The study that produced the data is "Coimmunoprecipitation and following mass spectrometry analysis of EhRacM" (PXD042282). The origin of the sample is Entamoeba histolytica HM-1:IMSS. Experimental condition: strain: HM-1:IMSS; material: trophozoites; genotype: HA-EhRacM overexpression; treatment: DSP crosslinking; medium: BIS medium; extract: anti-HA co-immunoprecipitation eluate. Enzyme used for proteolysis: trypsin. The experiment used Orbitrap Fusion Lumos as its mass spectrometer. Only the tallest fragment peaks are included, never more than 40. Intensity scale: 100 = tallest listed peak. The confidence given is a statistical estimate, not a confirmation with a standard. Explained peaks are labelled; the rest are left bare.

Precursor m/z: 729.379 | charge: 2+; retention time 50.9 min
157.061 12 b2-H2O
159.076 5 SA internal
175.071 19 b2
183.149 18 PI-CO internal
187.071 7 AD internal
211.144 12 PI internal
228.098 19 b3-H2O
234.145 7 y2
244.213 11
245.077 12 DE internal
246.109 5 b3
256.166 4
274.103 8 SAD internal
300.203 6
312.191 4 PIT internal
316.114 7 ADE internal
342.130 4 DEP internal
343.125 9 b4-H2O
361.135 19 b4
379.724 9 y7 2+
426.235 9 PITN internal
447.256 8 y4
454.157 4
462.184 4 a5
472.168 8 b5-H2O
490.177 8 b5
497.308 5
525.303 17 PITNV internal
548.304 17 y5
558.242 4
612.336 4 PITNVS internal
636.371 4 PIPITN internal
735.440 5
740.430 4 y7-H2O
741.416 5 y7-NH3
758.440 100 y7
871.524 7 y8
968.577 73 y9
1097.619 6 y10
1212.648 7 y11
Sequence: SSADEPIPITNVSK - 0.99
Theoretical neutral mass: 1456.7409 Da
Explained intensity: 92%
Bond coverage: 9 of 13
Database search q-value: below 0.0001
Protein's organism: Entamoeba histolytica
Residues whose order the peaks leave open: P8-I9, N11-V12, S13-K14